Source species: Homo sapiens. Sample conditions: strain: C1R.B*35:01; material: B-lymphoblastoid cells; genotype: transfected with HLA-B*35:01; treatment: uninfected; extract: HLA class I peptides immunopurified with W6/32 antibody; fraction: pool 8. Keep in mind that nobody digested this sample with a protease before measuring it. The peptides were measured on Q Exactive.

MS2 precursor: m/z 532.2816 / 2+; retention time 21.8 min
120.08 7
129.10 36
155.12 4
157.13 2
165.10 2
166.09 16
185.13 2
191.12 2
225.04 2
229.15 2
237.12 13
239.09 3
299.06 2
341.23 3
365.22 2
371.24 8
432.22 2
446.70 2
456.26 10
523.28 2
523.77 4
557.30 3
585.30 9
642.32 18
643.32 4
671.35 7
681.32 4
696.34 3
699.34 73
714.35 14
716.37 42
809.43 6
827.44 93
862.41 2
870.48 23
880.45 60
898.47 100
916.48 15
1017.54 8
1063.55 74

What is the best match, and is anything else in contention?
{"IARDEGGKAF": 0.99}

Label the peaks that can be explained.
b9 at 898.47, b8 at 827.44, p at 1063.55, b7 at 699.34, a9 at 870.48, b6 at 642.32, y1 at 166.09, y2 at 237.12, b4 at 456.26, b5 at 585.30, a7 at 671.35, b8-H2O at 809.43, p-NH3 2+ at 523.77, a5 at 557.30, b3 at 341.23, p-H2O 2+ at 523.28, b2 at 185.13, a2 at 157.13, y3 at 365.22, y8-NH3 at 862.41

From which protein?
ADP/ATP translocase 2 (SLC25A5, P05141), residues 261 to 270.